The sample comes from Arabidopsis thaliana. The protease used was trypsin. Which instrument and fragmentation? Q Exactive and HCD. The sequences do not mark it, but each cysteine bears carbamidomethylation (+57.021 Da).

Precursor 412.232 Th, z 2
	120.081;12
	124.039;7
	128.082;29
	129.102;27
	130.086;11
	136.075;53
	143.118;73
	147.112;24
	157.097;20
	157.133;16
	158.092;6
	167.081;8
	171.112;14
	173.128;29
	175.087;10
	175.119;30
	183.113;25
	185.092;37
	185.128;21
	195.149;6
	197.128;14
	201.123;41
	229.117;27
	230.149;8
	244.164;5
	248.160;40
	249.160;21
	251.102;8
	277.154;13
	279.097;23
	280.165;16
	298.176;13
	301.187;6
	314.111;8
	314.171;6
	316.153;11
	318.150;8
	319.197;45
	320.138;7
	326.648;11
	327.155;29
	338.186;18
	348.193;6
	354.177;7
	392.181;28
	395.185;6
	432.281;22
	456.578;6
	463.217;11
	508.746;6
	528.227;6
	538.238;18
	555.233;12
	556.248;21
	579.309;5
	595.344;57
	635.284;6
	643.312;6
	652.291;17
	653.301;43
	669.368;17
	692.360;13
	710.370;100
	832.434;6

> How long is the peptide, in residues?
Peptide length = 7 residues.

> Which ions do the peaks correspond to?
129.102,y1-H2O
130.086,y1-NH3
136.075,immonium Y
147.112,y1
201.123,a2
229.117,b2
230.149,y2-H2O
248.160,y2
298.176,y5^2
301.187,y3-H2O
319.197,y3
348.193,int. YLA
392.181,b3
432.281,y4
463.217,int. DYLA
595.344,y5
692.360,y6-H2O
710.370,y6

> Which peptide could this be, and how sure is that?
IDYLATK
Assignment confidence: very high, 99%

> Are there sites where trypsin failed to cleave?
None present.